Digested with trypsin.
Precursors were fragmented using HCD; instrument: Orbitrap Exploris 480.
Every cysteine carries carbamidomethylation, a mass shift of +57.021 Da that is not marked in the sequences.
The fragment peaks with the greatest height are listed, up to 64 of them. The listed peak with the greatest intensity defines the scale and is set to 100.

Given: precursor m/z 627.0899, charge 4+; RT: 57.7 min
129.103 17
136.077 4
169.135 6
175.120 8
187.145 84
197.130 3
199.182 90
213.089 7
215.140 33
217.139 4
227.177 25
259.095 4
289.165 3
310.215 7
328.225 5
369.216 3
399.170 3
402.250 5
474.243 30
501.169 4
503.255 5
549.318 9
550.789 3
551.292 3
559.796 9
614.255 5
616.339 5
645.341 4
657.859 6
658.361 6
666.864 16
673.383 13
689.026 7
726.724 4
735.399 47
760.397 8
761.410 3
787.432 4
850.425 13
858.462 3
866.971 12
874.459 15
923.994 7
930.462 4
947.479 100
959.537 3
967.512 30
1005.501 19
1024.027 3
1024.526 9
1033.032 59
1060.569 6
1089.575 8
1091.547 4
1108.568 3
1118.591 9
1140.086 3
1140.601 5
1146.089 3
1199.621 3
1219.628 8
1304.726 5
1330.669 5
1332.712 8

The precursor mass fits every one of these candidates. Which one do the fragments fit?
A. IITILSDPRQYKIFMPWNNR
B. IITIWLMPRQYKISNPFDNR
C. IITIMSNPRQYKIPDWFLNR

Option C, IITIMSNPRQYKIPDWFLNR.

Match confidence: firm
Fragment matches: y7 at 947.479; a2 at 199.182; int IT-CO at 187.145; y16 2+ at 1033.032; y5 at 735.399; int IT at 215.140; y7 2+ at 474.243; y15 2+ at 967.512; b2 at 227.177; int PRQYK at 673.383; y6 at 850.425; y13 2+ at 866.971; y4 at 549.318; y16-NH3 2+ at 1024.526; y17 2+ at 1089.575; y1 at 175.120; y18 3+ at 760.397; b3-H2O at 310.215; int PD at 213.089; y16 3+ at 689.026; y14 2+ at 923.994; y8 at 1060.569; y14 3+ at 616.339; b3 at 328.225; y3 at 402.250; y17 3+ at 726.724; y7-NH3 at 930.462; y15 3+ at 645.341; imm(Y) at 136.077; y16-H2O 2+ at 1024.027; y13-NH3 2+ at 858.462; int PDW at 399.170; int IT-H2O at 197.130; y2 at 289.165